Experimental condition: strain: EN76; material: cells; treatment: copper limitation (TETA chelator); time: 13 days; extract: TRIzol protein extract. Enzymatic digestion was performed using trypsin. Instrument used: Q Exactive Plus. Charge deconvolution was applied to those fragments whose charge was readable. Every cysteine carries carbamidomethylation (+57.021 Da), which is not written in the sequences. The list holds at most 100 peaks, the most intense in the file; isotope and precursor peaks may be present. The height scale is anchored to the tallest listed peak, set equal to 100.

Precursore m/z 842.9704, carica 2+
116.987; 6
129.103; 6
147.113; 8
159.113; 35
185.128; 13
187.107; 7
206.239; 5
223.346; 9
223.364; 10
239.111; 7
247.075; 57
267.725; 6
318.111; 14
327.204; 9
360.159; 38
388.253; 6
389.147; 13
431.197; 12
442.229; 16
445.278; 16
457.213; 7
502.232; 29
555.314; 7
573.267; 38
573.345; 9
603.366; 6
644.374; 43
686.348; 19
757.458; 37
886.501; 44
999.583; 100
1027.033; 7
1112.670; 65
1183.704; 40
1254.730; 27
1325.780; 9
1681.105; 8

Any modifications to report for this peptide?
No, none to report.

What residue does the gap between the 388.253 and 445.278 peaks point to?
The distance between the peaks is 57.025, which fits the residue mass of glycine (G), 57.021.

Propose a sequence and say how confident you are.
MDIAAAILEIAQGGAIK
Reliability: secure, 99%

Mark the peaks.
129.103 y1-18; 147.113 y1; 185.128 int(IA); 247.075 b2; 327.204 int(IAAA); 360.159 b3; 388.253 y4; 431.197 b4; 442.229 int(EIAQ); 445.278 y5; 502.232 b5; 573.267 b6; 644.374 y7; 686.348 b7; 757.458 y8; 886.501 y9; 999.583 y10; 1112.670 y11; 1183.704 y12; 1254.730 y13; 1325.780 y14

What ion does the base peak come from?
You are looking at y10 at m/z 999.583, which corresponds to the last 10 residues (LEIAQGGAIK), charge 1+.

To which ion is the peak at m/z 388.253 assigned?
At m/z 388.253: y4, corresponding to the last 4 residues (GAIK), charge 1+.